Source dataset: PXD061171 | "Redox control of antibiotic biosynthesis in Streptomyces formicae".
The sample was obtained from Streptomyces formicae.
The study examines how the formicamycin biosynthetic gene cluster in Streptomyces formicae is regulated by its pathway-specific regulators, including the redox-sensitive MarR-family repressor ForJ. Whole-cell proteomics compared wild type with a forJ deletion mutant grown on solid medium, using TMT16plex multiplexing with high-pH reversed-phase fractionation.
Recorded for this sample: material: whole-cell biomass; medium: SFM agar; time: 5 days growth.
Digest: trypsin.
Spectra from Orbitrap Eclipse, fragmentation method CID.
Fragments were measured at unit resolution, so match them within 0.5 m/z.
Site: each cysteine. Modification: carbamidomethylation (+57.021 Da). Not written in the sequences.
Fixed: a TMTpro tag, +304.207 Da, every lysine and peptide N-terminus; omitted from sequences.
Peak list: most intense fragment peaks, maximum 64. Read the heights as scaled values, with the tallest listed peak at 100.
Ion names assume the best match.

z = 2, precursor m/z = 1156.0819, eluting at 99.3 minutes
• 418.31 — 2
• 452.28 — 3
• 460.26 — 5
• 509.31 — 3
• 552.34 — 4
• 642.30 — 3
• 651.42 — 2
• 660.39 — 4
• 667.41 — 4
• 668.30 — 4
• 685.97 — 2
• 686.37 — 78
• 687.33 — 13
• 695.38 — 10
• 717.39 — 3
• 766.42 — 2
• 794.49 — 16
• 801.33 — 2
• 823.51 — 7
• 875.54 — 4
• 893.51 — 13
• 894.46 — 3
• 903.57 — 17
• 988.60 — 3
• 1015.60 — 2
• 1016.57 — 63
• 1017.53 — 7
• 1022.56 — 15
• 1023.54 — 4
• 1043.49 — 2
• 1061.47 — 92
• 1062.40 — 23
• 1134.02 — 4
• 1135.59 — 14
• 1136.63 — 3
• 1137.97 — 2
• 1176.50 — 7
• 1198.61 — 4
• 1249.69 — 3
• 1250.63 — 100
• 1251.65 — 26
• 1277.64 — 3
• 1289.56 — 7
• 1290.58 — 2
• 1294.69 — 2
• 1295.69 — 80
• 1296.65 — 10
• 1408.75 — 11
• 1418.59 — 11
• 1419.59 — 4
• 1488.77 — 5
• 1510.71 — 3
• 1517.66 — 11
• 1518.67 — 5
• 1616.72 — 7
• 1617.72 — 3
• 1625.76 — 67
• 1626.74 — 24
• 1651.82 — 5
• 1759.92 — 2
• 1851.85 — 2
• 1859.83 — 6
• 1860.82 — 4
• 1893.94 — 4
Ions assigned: b1 452.28, y4 460.26, b2 509.31, a3 667.41, y6 686.37, y6 iso1 687.33, b3 695.38, a4 766.42, b4 794.49, y7 801.33, b5-H2O 875.54, b5 893.51, b5 iso1 894.46, b6 1022.56, b6 iso1 1023.54, y9-H2O 1043.49, y9 1061.47, y9 iso1 1062.40, b7 1135.59, b7 iso1 1136.63, y10 1176.50, b8 1250.63, b8 iso1 1251.65, y11 1289.56, y11 iso1 1290.58, y12 1418.59, y12 iso1 1419.59, b10 1510.71, y13 1517.66, y13 iso1 1518.67, y14 1616.72, y14 iso1 1617.72, b11 1625.76, b11 iso1 1626.74, b13 1851.85, y16 1859.83, y16 iso1 1860.82
Match: FGWVVELDPYDPESTPR, 0.99
Chemical formula: C101[13C]7H156N22[15N]2O32
Share of listed intensity explained: 70%
Residues the ladder does not order: P9-Y10, P12-E13, S14-R17